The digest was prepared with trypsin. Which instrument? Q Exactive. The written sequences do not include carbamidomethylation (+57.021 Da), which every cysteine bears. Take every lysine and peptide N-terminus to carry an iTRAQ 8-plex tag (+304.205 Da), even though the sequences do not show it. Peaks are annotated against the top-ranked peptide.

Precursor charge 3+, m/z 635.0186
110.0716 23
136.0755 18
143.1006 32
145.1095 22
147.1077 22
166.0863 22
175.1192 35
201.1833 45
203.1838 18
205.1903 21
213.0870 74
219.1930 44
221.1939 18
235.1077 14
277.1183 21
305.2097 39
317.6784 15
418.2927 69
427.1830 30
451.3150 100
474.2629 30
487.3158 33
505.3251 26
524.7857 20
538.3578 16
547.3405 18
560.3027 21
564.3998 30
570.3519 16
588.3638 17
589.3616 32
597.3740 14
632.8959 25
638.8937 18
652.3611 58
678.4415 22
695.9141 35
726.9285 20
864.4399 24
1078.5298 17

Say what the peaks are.
305.2097 intact tag; 418.2927 b1; 427.1830 int. PDVD; 451.3150 y1; 487.3158 b2-H2O; 505.3251 b2; 564.3998 y2; 588.3638 b3-CH4SO; 652.3611 b3; 678.4415 y3; 864.4399 b5; 1078.5298 b7

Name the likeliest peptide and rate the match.
ISM[Oxidation]PDVDFNLK (near certain)

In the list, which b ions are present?
b1, b2, b3, b5 and b7.

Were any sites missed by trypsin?
The peptide contains none.

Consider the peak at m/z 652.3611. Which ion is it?
m/z 652.3611 is assigned as b3, that is, the first 3 residues (ISM), charge 1+.

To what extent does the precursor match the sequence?
The error is -2.2 ppm, given a calculated m/z of 635.0200.